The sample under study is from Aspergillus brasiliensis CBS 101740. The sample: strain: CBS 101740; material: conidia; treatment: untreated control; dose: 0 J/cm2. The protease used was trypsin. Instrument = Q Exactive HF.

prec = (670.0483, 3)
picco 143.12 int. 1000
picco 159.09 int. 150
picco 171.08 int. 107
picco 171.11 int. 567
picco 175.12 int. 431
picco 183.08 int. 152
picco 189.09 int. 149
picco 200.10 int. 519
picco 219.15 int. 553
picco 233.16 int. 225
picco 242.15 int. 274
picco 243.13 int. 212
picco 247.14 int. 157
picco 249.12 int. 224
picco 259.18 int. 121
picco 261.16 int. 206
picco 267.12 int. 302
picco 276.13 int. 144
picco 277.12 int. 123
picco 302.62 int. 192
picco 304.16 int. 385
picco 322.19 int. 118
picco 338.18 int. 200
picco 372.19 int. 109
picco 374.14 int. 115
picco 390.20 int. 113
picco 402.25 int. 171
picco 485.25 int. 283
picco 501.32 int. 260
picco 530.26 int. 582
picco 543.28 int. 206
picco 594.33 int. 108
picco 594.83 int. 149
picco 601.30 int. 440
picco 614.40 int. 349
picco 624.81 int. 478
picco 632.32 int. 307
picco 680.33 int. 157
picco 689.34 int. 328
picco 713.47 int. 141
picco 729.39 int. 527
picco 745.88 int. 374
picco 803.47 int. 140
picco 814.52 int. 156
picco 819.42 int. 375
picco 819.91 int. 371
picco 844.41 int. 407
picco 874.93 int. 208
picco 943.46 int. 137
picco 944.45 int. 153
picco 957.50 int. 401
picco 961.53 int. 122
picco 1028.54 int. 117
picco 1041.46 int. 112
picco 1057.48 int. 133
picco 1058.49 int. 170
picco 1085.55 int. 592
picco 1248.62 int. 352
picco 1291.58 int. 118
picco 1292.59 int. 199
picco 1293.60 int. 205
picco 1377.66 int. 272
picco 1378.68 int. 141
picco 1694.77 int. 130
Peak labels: y1 (175.12), b3 (322.19), y4 (402.25), y5 (501.32), y11²⁺ (594.33), y11²⁺ 13C (594.83), y6 (614.40), y7 (713.47), y8 (814.52)
Call: AHLLTLTAPEM[+15.9949]TVLVGGLR
P(correct): 90%
Modified residues: oxidation on M11
Elemental formula: C89H154N24O26S
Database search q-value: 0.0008
Organism: Aspergillus brasiliensis
Measured neutral mass: 2007.123 Da
Order taken from the database: A1-L3, L4-A8, P9-M11, G16-L18
Likely interfering peptide: GLAQFLEYGAIDKAPEER (3+, m/z 669.68): b2 (171.11), b3 (242.15), y2 (304.16), y4 (530.26), y5 (601.30), y6 (729.39), y7 (844.41), y8 (957.50), y9 (1028.54), y11 (1248.62)